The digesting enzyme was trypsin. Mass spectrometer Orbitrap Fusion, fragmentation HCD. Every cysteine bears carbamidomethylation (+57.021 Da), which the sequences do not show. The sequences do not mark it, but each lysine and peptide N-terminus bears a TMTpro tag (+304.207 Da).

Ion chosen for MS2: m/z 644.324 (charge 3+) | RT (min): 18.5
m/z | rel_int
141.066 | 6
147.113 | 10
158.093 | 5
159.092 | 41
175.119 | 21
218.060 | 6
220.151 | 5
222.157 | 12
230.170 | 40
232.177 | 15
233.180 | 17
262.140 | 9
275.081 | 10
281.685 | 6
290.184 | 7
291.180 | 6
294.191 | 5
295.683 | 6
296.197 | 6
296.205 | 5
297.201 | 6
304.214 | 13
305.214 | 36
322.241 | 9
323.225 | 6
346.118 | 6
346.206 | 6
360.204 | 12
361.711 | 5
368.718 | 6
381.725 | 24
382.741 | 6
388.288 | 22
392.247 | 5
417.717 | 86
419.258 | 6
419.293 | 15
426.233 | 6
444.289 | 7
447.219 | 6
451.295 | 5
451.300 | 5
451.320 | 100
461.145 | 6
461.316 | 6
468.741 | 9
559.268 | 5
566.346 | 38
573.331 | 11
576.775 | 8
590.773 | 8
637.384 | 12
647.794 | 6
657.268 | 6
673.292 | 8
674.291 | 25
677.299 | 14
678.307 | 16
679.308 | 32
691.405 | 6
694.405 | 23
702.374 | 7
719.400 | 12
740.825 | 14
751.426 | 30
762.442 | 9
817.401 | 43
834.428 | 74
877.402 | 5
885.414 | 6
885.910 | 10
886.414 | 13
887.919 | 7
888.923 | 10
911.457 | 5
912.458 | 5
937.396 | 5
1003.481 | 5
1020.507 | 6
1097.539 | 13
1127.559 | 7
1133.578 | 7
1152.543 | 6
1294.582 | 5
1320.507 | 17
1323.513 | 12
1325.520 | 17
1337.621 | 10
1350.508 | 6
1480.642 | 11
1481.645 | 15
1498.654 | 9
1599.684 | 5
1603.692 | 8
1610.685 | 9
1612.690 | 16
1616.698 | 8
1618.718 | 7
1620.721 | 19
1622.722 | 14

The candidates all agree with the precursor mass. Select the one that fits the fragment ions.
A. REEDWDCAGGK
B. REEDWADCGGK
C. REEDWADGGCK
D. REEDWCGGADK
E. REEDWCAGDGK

D. Matches among the b and y ions: 12 for A, 12 for B, 12 for C, 19 for D and 14 for E.

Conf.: high, 99%
Peak assignments: 159.092 = imm(W), 218.060 = internal-CG, 275.081 = internal-CGG, 295.683 = b2^2, 305.214 = tag ion, 346.118 = internal-CGGA, 360.204 = b3^2, 417.717 = b4^2, 451.320 = y1, 461.316 = b1, 566.346 = y2, 573.331 = b2-NH3, 590.773 = b6^2, 637.384 = y3, 647.794 = b8^2, 691.405 = a3, 694.405 = y4, 702.374 = b3-NH3, 719.400 = b3, 740.825 = b10^2, 751.426 = y5, 817.401 = b4-NH3, 834.428 = b4, 911.457 = y6, 912.458 = y6 13C, 1003.481 = b5-NH3, 1020.507 = b5, 1097.539 = y7, 1294.582 = b8, 1480.642 = b10, 1481.645 = b10 13C